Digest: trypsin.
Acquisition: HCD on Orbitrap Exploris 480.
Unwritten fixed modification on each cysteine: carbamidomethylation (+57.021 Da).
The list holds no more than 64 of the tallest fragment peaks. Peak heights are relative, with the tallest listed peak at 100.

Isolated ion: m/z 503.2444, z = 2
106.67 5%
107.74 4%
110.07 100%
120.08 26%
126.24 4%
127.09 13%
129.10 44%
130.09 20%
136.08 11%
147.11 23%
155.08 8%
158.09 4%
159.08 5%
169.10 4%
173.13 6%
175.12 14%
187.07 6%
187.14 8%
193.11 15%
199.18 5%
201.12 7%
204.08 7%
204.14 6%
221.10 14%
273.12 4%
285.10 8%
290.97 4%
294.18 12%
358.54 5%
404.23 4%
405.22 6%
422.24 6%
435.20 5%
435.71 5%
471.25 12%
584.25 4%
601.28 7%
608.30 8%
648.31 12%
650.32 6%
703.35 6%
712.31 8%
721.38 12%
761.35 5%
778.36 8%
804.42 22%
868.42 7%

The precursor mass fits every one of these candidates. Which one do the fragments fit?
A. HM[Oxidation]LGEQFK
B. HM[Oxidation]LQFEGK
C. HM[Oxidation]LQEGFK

A, sequence HM[Oxidation]LGEQFK.

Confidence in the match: 99%
Assigned peaks: 147.11 y1 | 294.18 y2 | 422.24 y3 | 608.30 y5 | 721.38 y6 | 868.42 y7 | 285.10 b2 | 584.25 b5 | 712.31 b6 | 129.10 y1-H2O | 130.09 y1-NH3 | 404.23 y3-H2O | 405.22 y3-NH3 | 804.42 y7-CH4SO | 221.10 b2-CH4SO | 648.31 b6-CH4SO | 471.25 parent-CH4SO++ | 159.08 int GE-CO | 187.07 int GE | 110.07 imm(H) | 120.08 imm(F)